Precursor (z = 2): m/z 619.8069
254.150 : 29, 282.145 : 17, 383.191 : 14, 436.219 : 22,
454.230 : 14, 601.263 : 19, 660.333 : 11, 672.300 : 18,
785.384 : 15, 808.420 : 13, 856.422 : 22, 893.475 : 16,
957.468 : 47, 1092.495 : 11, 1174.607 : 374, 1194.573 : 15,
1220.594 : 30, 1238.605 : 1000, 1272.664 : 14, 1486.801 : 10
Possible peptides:
#1 LDPGAIM[Oxidation]EQVK with a sodium ion in place of a proton (+21.982 Da) (unlocalised): 0.40
Neutral mass: 1237.599 Da
Fragment matches: 672.300: y5, 785.384: y6, 856.422: y7, 383.191: b4, 454.230: b5, 1092.495: b10, 436.219: b5-18, 1238.605: precursor

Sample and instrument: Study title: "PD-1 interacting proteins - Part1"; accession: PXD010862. The sample under study is from Mus musculus. Experimental condition: material: CD4+ effector T cells; extract: Strep-Tactin affinity purification of PD-1 complexes. Digested with trypsin. The peptides were measured on Orbitrap Fusion Lumos. Peaks come from MaxQuant's processed lists, in which most multiply charged fragments are given as 1+.